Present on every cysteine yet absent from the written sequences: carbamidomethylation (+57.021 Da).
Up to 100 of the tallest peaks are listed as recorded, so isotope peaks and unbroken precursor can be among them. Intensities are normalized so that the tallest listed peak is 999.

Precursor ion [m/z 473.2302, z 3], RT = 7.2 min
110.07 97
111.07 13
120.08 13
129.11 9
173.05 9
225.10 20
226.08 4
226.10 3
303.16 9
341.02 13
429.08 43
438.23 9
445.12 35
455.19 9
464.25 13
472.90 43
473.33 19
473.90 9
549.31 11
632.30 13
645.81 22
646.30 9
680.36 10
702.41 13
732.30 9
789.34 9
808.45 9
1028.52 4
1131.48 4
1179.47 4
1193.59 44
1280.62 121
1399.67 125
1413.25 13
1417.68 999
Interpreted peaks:
mz,ion
549.31,y4+
1193.59,y9+
1280.62,y10+
225.10,b2+
632.30,y10-NH3++
1417.68,prec+
110.07,immonium H
111.07,immonium H isotope
226.10,b2+ isotope
Peptide call: HSACRQEFLNR
Chance of being right: 90%
Other candidates: nothing close
Modifications: only the fixed ones
Calculated mass: 1416.6681 Da
Mass error: +0.5 ppm
Matched intensity: 74%
Backbone bonds with an ion: 3 of 10
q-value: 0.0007
Measured neutral mass: 1416.669 Da
Residues whose order the peaks leave open: A3-E7, F8-R11

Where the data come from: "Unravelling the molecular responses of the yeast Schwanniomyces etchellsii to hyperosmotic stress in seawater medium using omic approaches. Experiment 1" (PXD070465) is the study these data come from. Sample details: organism: Schwanniomyces etchellsii; strain: CECT 11406; material: yeast cells. Proteins were digested with trypsin. The mass spectrometer was TripleTOF 6600+.